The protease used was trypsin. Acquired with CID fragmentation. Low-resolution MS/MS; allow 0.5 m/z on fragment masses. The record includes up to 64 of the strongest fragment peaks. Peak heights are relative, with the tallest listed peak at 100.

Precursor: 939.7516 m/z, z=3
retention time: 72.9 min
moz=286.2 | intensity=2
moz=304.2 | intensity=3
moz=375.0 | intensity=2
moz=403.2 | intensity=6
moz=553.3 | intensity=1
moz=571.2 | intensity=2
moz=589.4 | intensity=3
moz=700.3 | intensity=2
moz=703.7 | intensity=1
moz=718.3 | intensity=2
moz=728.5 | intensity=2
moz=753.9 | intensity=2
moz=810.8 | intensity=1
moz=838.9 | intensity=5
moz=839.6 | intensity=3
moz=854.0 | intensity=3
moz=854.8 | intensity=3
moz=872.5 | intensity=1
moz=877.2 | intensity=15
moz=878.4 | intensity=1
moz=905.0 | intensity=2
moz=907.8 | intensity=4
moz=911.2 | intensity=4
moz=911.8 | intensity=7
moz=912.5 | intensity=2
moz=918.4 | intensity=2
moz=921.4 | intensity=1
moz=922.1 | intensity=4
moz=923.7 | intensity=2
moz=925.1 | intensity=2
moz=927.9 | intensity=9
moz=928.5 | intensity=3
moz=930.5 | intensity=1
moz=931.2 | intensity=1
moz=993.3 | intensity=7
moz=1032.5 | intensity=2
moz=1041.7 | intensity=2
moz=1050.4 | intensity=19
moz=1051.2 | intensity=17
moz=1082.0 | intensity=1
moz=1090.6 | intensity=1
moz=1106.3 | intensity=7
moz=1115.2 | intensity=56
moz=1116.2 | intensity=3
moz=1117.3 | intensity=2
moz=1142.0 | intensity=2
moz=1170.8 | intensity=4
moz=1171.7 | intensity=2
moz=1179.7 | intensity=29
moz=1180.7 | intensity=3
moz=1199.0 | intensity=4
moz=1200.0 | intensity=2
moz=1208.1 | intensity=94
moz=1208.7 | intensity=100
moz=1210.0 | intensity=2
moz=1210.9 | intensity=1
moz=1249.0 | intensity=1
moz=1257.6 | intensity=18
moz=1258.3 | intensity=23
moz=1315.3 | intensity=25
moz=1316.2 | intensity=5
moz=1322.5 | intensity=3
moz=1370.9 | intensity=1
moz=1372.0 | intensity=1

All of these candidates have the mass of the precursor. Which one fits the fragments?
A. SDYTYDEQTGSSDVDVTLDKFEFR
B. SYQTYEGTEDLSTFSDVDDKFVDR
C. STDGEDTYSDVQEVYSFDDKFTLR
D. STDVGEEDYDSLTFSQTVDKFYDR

Choice D (STDVGEEDYDSLTFSQTVDKFYDR). Looking at matched b and y ions, we get 1 for A, 4 for B, 7 for C and 20 for D.

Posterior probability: 0.99
Labelled peaks:
m/z 1208.1: y20^2+
m/z 1115.2: y18^2+
m/z 1179.7: y19^2+
m/z 1315.3: y22^2+
m/z 1050.4: y17^2+
m/z 1257.6: y21^2+
m/z 877.2: y22^3+
m/z 993.3: y16^2+
m/z 403.2: b4
m/z 838.9: y21^3+
m/z 1199.0: y20-H2O^2+
m/z 304.2: b3
m/z 854.0: y14^2+
m/z 589.4: b6
m/z 718.3: b7
m/z 753.9: y12^2+
m/z 571.2: b6-H2O